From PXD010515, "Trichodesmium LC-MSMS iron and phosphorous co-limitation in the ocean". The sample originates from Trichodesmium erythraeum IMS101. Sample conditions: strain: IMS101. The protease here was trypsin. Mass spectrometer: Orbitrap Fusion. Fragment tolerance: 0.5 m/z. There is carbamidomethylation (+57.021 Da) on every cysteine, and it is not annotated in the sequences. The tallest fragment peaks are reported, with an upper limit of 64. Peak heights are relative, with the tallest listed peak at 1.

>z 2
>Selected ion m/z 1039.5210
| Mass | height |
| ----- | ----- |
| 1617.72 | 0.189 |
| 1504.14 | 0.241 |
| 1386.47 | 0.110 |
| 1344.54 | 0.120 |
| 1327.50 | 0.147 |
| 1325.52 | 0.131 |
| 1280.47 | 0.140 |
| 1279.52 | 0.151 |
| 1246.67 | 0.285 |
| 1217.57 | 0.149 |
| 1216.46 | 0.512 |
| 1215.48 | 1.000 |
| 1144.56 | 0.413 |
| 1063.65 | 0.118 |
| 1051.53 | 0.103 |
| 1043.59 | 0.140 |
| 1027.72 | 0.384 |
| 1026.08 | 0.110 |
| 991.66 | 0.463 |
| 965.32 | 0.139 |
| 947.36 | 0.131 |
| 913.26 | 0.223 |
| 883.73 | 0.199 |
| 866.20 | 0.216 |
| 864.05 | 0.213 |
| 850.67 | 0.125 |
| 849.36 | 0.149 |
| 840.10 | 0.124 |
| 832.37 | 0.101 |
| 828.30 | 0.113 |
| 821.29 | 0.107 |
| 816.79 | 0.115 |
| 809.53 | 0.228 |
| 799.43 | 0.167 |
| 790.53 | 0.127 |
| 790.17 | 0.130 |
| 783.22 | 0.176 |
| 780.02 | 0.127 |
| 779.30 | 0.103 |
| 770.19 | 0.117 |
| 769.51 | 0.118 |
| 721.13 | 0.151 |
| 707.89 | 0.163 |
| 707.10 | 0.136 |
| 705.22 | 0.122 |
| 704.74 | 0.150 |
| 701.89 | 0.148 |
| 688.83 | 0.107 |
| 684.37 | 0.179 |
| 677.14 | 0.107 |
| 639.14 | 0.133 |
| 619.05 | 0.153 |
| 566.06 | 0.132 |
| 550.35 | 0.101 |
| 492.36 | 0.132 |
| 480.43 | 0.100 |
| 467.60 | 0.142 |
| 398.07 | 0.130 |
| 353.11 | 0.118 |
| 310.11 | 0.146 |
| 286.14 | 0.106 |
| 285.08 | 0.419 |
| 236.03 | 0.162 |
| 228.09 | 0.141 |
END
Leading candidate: GINISSVQPGVINSNFM(ox)ER - 0.90
Modified residues: oxidation on M17
Calculated monoisotopic mass: 2077.0262 Da
Precursor error: +0.6 ppm
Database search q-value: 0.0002
Protein match: Short-chain dehydrogenase/reductase SDR (Tery_3453, Q10YX9)
Protein's organism: Trichodesmium erythraeum
Annotation: 285.08: b3, 398.07: b4, 799.43: b8 or y6, 913.26: y7, 1279.52: y11 or b13